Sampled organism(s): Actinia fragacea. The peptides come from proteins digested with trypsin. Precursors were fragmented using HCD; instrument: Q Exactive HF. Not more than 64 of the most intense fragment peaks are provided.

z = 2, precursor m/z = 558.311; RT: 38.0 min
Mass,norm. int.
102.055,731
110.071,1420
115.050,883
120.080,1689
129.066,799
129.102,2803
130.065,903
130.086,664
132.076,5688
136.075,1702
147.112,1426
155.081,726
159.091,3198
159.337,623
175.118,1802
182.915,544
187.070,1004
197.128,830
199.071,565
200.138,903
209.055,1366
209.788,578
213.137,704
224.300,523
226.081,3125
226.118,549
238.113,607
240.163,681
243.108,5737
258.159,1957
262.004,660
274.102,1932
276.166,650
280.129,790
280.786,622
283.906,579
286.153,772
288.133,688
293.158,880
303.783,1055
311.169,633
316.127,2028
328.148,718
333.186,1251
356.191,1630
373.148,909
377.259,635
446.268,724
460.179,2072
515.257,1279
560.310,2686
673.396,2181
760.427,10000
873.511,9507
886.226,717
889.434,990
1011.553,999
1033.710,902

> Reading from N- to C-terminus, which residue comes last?
The residue is arginine (R).

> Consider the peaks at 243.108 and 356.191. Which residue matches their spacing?
The observed gap, 113.083, agrees with the residue mass of leucine or isoleucine (L/I), 113.084.

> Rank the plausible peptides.
NQLSLNLGTR (prob. 99%)

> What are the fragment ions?
y7 at 760.427 | y8 at 873.511 | b2 at 243.108 | b2-17 at 226.081 | y5 at 560.310 | y6 at 673.396 | y1 at 175.118 | b3 at 356.191 | y3 at 333.186 | y4 at 446.268 | y2 at 276.166

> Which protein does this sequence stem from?
Bleomycin hydrolase (LOC116295917, A0A6P8I4L2, Actinia tenebrosa), residues 30 to 39.

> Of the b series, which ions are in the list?
b2 and b3.